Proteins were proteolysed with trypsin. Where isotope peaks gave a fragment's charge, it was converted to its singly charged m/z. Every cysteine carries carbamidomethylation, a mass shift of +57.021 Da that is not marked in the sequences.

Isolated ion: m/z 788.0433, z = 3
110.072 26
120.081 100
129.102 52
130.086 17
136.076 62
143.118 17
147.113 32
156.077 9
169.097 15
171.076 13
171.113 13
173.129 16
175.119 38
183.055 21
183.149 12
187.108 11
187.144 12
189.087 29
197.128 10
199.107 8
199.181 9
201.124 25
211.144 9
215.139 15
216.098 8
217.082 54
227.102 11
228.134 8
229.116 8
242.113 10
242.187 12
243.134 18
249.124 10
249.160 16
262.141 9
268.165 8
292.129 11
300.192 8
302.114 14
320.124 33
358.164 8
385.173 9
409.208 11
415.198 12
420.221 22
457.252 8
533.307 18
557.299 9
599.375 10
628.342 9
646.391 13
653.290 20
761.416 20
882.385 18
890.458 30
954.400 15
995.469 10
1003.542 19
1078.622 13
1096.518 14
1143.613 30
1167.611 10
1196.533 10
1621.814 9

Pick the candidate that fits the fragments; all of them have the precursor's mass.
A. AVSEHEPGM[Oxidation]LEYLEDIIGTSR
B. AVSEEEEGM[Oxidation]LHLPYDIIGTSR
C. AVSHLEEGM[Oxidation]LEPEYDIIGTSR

Answer: A
The matched b and y ions number 12 for A, 7 for B and 7 for C.

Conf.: 0.99
Fragment ions: {"175.119": "y1+ +R", "420.221": "y4+ +GTS", "533.307": "y5+ +I", "646.391": "y6+ +I", "761.416": "y7+ +D", "890.458": "y8+ +E", "1003.542": "y9+ +L", "1096.518": "y19++", "171.113": "b2+ +AV", "653.290": "b6+", "954.400": "b9+ +PGM[Oxidation]", "1196.533": "b11+ +LE", "143.118": "a2+", "358.164": "internal LED", "110.072": "H immonium", "136.076": "Y immonium"}